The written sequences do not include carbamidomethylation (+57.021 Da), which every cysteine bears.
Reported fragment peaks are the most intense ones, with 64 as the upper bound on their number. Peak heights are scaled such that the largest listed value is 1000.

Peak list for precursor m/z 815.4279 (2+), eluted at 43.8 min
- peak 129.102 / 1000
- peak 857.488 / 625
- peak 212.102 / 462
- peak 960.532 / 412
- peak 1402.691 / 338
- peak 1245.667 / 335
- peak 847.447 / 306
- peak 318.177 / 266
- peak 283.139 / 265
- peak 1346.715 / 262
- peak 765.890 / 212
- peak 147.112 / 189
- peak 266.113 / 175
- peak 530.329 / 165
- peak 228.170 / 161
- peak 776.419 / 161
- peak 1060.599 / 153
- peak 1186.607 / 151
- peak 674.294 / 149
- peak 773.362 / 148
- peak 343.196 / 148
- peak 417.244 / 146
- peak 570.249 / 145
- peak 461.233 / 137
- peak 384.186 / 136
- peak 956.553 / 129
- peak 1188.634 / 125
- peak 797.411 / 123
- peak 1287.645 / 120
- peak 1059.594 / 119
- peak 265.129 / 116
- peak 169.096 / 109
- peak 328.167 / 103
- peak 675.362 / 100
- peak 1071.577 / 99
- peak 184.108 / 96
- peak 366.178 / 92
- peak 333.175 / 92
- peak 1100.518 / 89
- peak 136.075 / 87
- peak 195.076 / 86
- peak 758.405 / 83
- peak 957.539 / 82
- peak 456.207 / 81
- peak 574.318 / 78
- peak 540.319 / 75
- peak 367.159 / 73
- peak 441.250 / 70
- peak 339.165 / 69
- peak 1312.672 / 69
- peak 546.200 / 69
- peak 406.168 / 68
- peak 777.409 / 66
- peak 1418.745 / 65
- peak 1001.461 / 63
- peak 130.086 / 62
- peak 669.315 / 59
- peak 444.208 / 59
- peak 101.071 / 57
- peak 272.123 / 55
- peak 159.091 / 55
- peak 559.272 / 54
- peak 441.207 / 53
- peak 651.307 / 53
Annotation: y1 at 147.112; y3 at 318.177; y4 at 417.244; y5 at 530.329; y8 at 857.488; y9 at 956.553; y10 at 1071.577; y11 at 1186.607; y12 at 1287.645; y13 at 1402.691; y14 2+ at 765.890; b2 at 228.170; b3 at 343.196; b5 at 559.272; b6 at 674.294; b7 at 773.362; b9 at 1001.461; b10 at 1100.518; b12 at 1312.672; y1-H2O at 129.102; y1-NH3 at 130.086; int. VPM at 328.167; int. PMVL at 441.250; int. PMVLV at 540.319
Candidate: VKDTDDVPMVLVGNK
P(correct): 99%
Error: -1.9 ppm; Intensity explained: 47%; Neutral mass: 1628.841 Da; Residues whose order the peaks leave open: P8-M9, G13-N14

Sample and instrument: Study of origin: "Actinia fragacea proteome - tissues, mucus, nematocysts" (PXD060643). Source organism: Actinia fragacea. Recorded for this sample: material: nematocysts; extract: SDT buffer protein extract, trypsin digest. Proteolytic enzyme: trypsin. The measurements were made on Q Exactive HF.